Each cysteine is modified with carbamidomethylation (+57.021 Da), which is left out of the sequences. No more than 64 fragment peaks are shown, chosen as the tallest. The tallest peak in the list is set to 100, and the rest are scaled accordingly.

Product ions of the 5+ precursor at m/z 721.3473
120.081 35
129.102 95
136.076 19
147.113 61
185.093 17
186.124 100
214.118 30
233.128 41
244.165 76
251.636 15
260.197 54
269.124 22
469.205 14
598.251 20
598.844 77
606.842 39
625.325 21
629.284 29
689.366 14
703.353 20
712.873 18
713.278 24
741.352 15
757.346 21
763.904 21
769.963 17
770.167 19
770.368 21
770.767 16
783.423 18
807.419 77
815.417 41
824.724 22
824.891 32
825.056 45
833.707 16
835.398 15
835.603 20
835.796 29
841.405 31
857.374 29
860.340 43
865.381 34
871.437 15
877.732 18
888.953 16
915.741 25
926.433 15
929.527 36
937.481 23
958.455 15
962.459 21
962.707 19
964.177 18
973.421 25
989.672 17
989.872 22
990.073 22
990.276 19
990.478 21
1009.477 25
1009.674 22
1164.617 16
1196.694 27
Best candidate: DPQQEDFLQGRM[Oxidation]PGNPYSSNEPGIGPLMRDIK (high)
Molecular formula: C154H240N44O52S2
Matched intensity: 41%
Backbone bonds with an ion: 13 of 31
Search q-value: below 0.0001
Observed mass: 3601.700 Da
Residues the ladder does not order: D1-Q4, Q9-N15, S19-E21, P22-I24, G25-D30
What each peak is: 147.113 = y1; 260.197 = y2; 929.527 = y8; 1196.694 = y11; 598.844 = y11²⁺; 763.904 = y14²⁺; 807.419 = y15²⁺; 888.953 = y16²⁺; 937.481 = y17²⁺; 625.325 = y17³⁺; 469.205 = b4; 598.251 = b5; 713.278 = b6; 860.340 = b7; 973.421 = b8; 865.381 = b15²⁺; 129.102 = y1-H2O; 185.093 = a2; 269.124 = internal PGN; 120.081 = immonium F; 136.076 = immonium Y

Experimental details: The digest was prepared with trypsin. Instrument used: Orbitrap Exploris 480. Fragmentation used: HCD.